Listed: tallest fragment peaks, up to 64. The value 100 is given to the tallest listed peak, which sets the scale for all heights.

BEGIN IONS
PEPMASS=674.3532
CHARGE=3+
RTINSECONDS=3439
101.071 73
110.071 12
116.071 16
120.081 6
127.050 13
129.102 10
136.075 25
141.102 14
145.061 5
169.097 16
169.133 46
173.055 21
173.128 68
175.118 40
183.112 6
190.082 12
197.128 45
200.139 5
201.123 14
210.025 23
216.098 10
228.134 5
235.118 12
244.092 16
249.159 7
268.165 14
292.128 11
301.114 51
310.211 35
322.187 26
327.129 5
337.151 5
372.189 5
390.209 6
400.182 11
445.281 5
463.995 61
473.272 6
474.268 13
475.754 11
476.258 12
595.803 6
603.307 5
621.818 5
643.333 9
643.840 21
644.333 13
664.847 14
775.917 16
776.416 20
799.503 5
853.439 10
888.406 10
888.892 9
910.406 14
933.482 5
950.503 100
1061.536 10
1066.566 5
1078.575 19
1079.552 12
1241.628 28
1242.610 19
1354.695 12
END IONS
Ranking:
1) GDQVAPVLYQPHLEALDR (99%)
Modified residues: none | Monoisotopic mass: 2020.0378 Da | Explained intensity: 46% | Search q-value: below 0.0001 | Protein: Extracellular serine/threonine protein kinase FAM20C (FAM20C, Q8IXL6) | Observed mass: 2020.038 Da | Order not fixed by the main ion series: G1-D2, P6-V7, Y9-Q10, P11-L13, A15-D17
Fragment ions: [(950.503, "y8"), (101.071, "immonium Q"), (301.114, "b3"), (175.118, "y1"), (310.211, "int(PVL)"), (1241.628, "y10"), (136.075, "immonium Y"), (173.055, "b2"), (776.416, "y13^2 M+1"), (775.917, "y13^2"), (268.165, "int(VAP)"), (474.268, "y4"), (476.258, "int(QPHL)"), (110.071, "immonium H"), (1354.695, "y11"), (475.754, "y8^2"), (400.182, "b4"), (1061.536, "y9-NH3"), (473.272, "int(PVLY)"), (145.061, "a2"), (603.307, "y5"), (372.189, "a4"), (933.482, "y8-NH3")]

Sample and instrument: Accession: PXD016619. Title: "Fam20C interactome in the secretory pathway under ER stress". Source organism: Homo sapiens. Recorded for this sample: strain: HepG2; material: cells; genotype: FLAG-tagged Fam20C overexpression; extract: anti-FLAG immunoprecipitation, in-gel digest. For digestion, trypsin was used. Fragmentation was carried out by HCD, with Q Exactive as the instrument.